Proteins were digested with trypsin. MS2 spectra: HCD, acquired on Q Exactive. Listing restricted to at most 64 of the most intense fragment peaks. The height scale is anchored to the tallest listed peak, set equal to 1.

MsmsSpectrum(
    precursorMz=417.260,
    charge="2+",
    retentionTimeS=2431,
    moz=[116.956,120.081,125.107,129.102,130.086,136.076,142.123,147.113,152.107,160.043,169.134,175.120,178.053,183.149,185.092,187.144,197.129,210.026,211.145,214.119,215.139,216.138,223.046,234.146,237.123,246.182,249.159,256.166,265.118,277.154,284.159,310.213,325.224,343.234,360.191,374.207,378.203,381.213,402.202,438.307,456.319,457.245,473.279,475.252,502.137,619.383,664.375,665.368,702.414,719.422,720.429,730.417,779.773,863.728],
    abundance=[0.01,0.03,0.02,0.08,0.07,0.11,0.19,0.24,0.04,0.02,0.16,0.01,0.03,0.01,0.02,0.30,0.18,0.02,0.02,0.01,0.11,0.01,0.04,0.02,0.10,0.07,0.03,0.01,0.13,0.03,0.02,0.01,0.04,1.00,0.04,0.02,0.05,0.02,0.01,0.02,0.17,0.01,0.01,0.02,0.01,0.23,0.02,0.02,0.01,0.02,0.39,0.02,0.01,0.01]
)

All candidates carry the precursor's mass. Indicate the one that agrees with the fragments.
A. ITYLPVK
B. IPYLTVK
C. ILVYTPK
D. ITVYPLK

The answer is ITYLPVK, option A.

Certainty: 99%
Assignments:
m/z 129.102: y1-H2O+
m/z 130.086: y1-NH3+
m/z 136.076: imm. Y
m/z 147.113: y1+
m/z 183.149: internal LP-CO
m/z 187.144: a2+
m/z 197.129: b2-H2O+
m/z 211.145: internal LP
m/z 215.139: b2+
m/z 237.123: internal TY-CO
m/z 246.182: y2+
m/z 249.159: internal YL-CO
m/z 265.118: internal TY
m/z 277.154: internal YL
m/z 310.213: internal LPV
m/z 325.224: y3-H2O+
m/z 343.234: y3+
m/z 360.191: b3-H2O+
m/z 374.207: internal YLP
m/z 378.203: b3+
m/z 438.307: y4-H2O+
m/z 456.319: y4+
m/z 473.279: b4-H2O+
m/z 619.383: y5+
m/z 702.414: y6-H2O+
m/z 720.429: y6+